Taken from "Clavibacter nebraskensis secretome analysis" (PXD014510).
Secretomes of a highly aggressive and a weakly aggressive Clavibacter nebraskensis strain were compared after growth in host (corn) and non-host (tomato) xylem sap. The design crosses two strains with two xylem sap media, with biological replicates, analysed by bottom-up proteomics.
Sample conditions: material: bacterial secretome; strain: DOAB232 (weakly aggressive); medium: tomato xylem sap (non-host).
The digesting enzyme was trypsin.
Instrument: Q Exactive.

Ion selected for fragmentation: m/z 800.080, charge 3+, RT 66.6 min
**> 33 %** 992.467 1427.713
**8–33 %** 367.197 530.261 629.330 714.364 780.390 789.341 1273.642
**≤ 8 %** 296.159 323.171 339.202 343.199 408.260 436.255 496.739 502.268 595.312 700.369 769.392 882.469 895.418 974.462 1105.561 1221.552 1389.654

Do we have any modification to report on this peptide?
Yes. Modification list: cyclisation to pyroglutamate on the N-terminus.

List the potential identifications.
[Gln->pyro-Glu]-QLAAYVASLAPGPAIPDGQYLDGK
Certainty: very strong

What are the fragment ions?
y5 595.312, y7 780.390, y8 895.418, y9 992.467, y9^2 496.739, y10 1105.561, y12 1273.642, y14 1427.713, y14^2 714.364, b3 296.159, b4 367.197, b5 530.261, b6 629.330, b7 700.369, y9-H2O 974.462, b8-H2O 769.392, b9-H2O 882.469, a4 339.202, a5 502.268, internal APGP 323.171, internal ASLA 343.199, internal PGPAI 436.255

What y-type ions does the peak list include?
y5, y7, y8, y9, y10, y12 and y14.